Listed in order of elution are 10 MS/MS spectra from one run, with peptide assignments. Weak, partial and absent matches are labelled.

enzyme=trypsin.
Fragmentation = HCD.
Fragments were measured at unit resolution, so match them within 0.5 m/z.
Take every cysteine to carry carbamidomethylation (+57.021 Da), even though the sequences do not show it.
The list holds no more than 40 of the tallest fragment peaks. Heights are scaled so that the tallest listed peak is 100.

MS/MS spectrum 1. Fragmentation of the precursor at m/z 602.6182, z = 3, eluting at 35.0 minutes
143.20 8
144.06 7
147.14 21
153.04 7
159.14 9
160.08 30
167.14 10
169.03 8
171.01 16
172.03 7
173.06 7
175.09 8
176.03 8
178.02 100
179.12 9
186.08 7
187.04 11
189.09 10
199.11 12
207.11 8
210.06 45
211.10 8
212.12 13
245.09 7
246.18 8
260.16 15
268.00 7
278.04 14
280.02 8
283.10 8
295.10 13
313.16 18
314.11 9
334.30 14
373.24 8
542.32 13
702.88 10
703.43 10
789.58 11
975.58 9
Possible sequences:
* ESNAGEEDGKAESEILK (fairly confident)
Mods: none; Formula: C73H120N20O33; Order not fixed by the main ion series: E1-A4, G5-K10, A11-E14
Fragment annotation: 147.14 y1 | 189.09 a2 | 199.11 b2-H2O | 260.16 y2 | 295.10 y5^2+ or b6^2+ | 313.16 b3-H2O | 373.24 y3 | 702.88 y13^2+ | 789.58 y7

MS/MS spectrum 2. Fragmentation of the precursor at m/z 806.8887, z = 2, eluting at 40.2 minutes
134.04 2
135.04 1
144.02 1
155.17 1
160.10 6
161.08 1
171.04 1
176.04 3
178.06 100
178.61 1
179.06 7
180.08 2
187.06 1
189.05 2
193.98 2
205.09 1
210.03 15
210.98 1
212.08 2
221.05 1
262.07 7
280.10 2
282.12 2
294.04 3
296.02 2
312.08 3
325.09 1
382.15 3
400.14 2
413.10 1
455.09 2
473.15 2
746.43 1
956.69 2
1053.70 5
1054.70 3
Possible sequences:
* EEATEPPLGEGGVEAK (tentative)
Fragment annotation: 312.08 b3-H2O | 956.69 y10

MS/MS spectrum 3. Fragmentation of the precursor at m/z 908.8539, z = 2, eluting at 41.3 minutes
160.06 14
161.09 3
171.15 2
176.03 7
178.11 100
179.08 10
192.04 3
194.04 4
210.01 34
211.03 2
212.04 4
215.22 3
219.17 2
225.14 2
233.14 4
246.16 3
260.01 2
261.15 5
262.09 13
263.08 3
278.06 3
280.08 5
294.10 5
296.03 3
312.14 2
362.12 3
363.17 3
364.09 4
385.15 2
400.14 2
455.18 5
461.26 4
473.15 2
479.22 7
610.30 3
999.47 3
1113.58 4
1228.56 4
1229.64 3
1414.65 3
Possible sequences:
* ELCSVDNGGCDQFCR (fairly confident)
Mods: only the fixed ones; Formula: C70H109N23O28S3; Order not fixed by the main ion series: E1-C3, S4-V5, G8-D11, Q12-R15
Fragment annotation: 215.22 a2 | 225.14 b2-H2O | 385.15 b3-H2O | 610.30 y4 | 999.47 y8 | 1113.58 y9 | 1228.56 y10 | 1229.64 y10 M+1 | 1414.65 y12

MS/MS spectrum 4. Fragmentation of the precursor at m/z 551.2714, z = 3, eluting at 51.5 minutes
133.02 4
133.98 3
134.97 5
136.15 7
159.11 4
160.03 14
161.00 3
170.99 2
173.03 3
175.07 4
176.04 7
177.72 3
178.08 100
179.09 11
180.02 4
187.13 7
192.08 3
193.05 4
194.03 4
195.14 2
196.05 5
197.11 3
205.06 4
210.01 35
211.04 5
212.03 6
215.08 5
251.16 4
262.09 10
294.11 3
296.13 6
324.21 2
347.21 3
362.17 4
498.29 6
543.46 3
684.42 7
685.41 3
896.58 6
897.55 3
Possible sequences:
* (-17.03)-QLVASHHPDWPPER (fairly confident)
Mods: cyclisation to pyroglutamate on the N-terminus; Formula: C75H106N22O21; Order not fixed by the main ion series: Q1-V3, A4-H7, P8-D9, P11-E13
Fragment annotation: 159.11 imm. W | 175.07 y1 | 324.21 b3 | 498.29 y4 | 684.42 y5 | 685.41 y5 M+1 | 896.58 y7 | 897.55 y7 M+1

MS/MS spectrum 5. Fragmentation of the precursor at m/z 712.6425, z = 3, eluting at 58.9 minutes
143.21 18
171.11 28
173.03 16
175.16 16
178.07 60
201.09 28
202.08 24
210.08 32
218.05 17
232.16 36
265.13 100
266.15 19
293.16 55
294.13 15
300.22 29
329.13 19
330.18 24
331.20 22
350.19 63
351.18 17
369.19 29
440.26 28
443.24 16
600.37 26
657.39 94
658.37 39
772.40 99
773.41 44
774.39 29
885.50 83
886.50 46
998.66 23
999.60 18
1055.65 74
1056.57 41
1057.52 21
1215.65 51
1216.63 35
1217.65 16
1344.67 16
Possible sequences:
* YEGLEAEECGILDGCAHGR (confident)
Mods: only the fixed ones; Formula: C87H134N26O33S2; Order not fixed by the main ion series: Y1-E2, L4-E7
Fragment annotation: 175.16 y1 | 232.16 y2 | 265.13 a2 | 293.16 b2 | 329.13 y6^2+ | 350.19 b3 | 351.18 b3 M+1 | 369.19 y3 | 440.26 y4 | 443.24 y8^2+ or y12-H2O^3+ | 600.37 y5 | 657.39 y6 | 658.37 y6 M+1 | 772.40 y7 | 773.41 y7 M+1 | 885.50 y8 | 886.50 y8 M+1 | 998.66 y9 | 999.60 y9 M+1 | 1055.65 y10 | 1056.57 y10 M+1 | 1215.65 y11 | 1216.63 y11 M+1 | 1344.67 y12

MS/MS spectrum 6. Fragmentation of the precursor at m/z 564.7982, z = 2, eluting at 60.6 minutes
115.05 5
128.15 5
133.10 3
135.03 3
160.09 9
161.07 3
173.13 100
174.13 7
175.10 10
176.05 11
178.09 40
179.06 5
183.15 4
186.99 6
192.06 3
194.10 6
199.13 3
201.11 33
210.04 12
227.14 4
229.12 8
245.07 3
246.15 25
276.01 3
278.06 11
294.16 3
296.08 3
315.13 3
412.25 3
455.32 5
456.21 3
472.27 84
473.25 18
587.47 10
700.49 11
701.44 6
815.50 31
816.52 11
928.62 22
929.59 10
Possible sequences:
* SILDIDPEAR (confident)
Mods: none; Formula: C48H81N13O18; Order not fixed by the main ion series: S1-I2, P7-E8
Fragment annotation: 173.13 a2 | 175.10 y1 | 183.15 b2-H2O | 201.11 b2 | 229.12 y2-NH3 | 246.15 y2 | 294.16 y5^2+ | 296.08 b3-H2O | 455.32 y4-NH3 | 472.27 y4 | 473.25 y4 M+1 | 587.47 y5 | 700.49 y6 | 701.44 y6 M+1 | 815.50 y7 | 816.52 y7 M+1 | 928.62 y8 | 929.59 y8 M+1

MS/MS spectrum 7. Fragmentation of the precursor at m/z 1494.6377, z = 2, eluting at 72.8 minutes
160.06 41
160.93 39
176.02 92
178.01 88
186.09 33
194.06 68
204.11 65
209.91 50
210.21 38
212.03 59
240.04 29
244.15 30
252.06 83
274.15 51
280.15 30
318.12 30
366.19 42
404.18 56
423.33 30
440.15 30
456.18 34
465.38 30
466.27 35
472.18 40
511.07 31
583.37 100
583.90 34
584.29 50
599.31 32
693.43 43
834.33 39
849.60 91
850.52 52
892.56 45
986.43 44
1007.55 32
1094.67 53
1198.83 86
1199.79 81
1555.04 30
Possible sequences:
* STELCAGDLAGGTDSCQGDSGGPLVCFEK (tentative)
Fragment annotation: 318.12 b3 | 423.33 y3 | 583.37 y4 | 834.33 b8 | 892.56 y7

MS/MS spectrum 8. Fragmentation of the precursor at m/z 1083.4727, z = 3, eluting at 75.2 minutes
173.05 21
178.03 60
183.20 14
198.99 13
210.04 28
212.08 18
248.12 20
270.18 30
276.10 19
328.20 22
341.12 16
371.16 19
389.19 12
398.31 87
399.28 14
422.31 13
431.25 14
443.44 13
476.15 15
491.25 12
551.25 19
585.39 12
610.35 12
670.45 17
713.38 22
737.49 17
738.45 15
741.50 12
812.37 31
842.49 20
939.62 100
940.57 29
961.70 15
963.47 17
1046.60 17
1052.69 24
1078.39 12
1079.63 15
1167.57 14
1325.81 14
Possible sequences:
* DCLSPETPFGECCPICSADLPTASGQPGPK (fairly confident)
Mods: only the fixed ones; Formula: C135H210N36O49S4; Order not fixed by the main ion series: D1-C2, P5-C16, S17-A18, S24-Q26, P27-K30
Fragment annotation: 248.12 a2 | 276.10 b2 | 371.16 b3-H2O | 389.19 b3 | 398.31 y4 | 399.28 y4 M+1 | 476.15 b4 | 670.45 y7 | 741.50 y8 | 842.49 y9 | 939.62 y10 | 940.57 y10 M+1 | 1052.69 y11 | 1167.57 y12 | 1325.81 y14

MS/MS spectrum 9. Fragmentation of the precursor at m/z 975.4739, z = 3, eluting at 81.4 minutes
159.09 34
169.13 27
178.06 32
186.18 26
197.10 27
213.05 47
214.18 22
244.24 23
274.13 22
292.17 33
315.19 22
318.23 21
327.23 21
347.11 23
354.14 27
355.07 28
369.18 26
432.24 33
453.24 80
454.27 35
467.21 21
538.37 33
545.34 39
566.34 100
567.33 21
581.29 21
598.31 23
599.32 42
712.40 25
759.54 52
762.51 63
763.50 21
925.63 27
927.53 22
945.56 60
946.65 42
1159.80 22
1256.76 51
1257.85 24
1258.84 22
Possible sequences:
* VSEHIPVYQQEDDQPDVWTLLNGNK (fairly confident)
Mods: none; Formula: C129H194N34O44; Order not fixed by the main ion series: V1-H4, P6-V7, Q9-Q14, D16-V17, T19-L20, G23-K25
Fragment annotation: 159.09 imm. W | 169.13 b2-H2O | 244.24 y2-NH3 | 318.23 y3 | 432.24 y4 | 453.24 b4 | 538.37 a5 | 545.34 y5 | 566.34 b5 | 567.33 b5 M+1 | 759.54 y7 | 762.51 b7 | 763.50 b7 M+1 | 925.63 b8 | 927.53 y8-H2O or y16-H2O^2+ | 945.56 y8 | 946.65 y8 M+1 | 1159.80 y10 | 1256.76 y11 | 1257.85 y11 M+1

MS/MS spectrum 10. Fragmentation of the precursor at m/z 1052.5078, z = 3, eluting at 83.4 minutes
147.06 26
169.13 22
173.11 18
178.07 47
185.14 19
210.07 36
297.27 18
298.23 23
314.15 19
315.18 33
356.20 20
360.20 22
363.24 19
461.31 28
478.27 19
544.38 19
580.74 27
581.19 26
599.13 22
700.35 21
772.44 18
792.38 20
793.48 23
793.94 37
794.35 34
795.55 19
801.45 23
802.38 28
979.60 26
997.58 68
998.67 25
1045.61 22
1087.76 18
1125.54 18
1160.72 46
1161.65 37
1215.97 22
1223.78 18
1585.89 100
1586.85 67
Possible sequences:
* SPEEGAETPVYLALLPSDAEGPHGEFVSEK (fairly confident)
Mods: none; Formula: C140H211N33O50; Order not fixed by the main ion series: S1-P2, E4-E7, P9-V10, L12-L15, P16-A19, E20-V27, S28-E29
Fragment annotation: 147.06 y1 | 185.14 b2 | 314.15 b3 | 363.24 y3 | 581.19 b11^2+ | 700.35 b7 | 793.48 y15^2+ | 801.45 b8 | 979.60 b10-H2O | 997.58 b10 | 1160.72 b11 | 1161.65 b11 M+1 | 1215.97 y11 | 1585.89 y15 | 1586.85 y15 M+1